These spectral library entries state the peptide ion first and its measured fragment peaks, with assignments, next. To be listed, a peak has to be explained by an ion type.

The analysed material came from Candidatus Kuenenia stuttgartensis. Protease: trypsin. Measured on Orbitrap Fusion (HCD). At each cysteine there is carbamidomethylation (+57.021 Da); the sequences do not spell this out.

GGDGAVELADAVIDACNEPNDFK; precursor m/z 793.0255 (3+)
133.044 (10) [immonium C(cam)] | 147.114 (13) [y1] | 229.120 (20) [internal VE] | 294.183 (24) [y2] | 300.157 (12) [internal AVE] |
327.132 (18) [internal PND] | 358.138 (19) [b5] | 457.207 (12) [b6] | 586.250 (9) [b7] | 620.307 (100) [y5] |
699.335 (10) [b8] | 731.339 (12) [y6-18] | 749.351 (12) [y6] | 863.394 (35) [y7] | 885.401 (16) [b10] |
938.426 (13) [b11-18] | 956.438 (35) [b11] | 1023.425 (37) [y8] | 1055.506 (23) [b12] | 1094.463 (29) [y9] |
1192.465 (10) [y10-17] | 1209.490 (45) [y10] | 1322.574 (23) [y11]
Probability: 99%

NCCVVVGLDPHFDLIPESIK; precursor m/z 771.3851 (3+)
133.044 (13) [immonium C(cam)] | 147.114 (16) [y1] | 211.145 (14) [internal IP] | 235.120 (35) [internal PH] | 258.056 (12) [b2-17] |
260.108 (15) [internal CV] | 275.082 (52) [b2] | 347.231 (16) [y3] | 359.177 (19) [internal CVV] | 435.113 (43) [b3] |
534.183 (23) [b4] | 573.327 (90) [y5] | 599.830 (28) [y10^2] | 610.301 (12) [internal PHFDL] | 633.253 (14) [b5] |
648.357 (100) [y11^2] | 723.387 (23) [internal PHFDLI] | 790.924 (39) [y14^2] | 840.458 (44) [y15^2] | 889.993 (30) [y16^2] |
914.525 (21) [y8] | 1061.593 (47) [y9] | 1295.705 (42) [y11]
Probability: 99%